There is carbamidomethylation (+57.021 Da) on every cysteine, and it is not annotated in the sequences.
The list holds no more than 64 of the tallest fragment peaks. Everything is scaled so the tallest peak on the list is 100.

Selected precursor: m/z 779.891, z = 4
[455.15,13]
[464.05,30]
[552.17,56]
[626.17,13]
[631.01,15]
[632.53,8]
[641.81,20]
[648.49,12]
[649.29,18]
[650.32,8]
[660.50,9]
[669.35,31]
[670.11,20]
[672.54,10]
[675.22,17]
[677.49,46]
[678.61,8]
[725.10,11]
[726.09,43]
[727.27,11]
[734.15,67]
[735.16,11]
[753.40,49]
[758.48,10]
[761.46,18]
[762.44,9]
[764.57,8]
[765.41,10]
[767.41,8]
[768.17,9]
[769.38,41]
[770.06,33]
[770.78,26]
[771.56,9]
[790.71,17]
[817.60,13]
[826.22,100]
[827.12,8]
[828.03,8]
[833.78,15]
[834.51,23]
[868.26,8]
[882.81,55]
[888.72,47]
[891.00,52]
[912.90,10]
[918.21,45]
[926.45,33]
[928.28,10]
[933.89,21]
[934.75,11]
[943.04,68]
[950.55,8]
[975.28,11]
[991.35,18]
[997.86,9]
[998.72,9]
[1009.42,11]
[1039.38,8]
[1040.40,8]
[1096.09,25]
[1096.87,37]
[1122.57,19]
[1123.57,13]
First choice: YKYPSHDYDIALAELSKPVPCTNAVHK - secure, 99%
PTMs: only the fixed ones
Chemical formula: C141H214N36O42S
Matched intensity: 46%
Source protein: Transmembrane protease serine 11E (Tmprss11e, Q5S248)
Precursor neutral mass: 3115.535 Da
Labelled peaks: 826.22 (y15++), 734.15 (b12++), 552.17 (b4), 882.81 (y16++), 677.49 (b11++), 918.21 (y17++), 726.09 (y13++), 769.38 (b13++), 926.45 (y8), 669.35 (y6), 1096.09 (b19++), 933.89 (b16++), 641.81 (b10++), 1122.57 (y10), 790.71 (y14++), 833.78 (b14++), 455.15 (b3), 1123.57 (y10 isotope)

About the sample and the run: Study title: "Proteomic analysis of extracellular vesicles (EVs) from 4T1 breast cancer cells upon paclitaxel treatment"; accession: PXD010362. Derived from Mus musculus. Sample conditions: strain: 4T1; material: extracellular vesicles; treatment: paclitaxel; time: 72 h; medium: EV-depleted medium with 5% FBS. Mass spectrometer used: LTQ Orbitrap Elite. Low-resolution MS/MS; allow 0.5 m/z on fragment masses.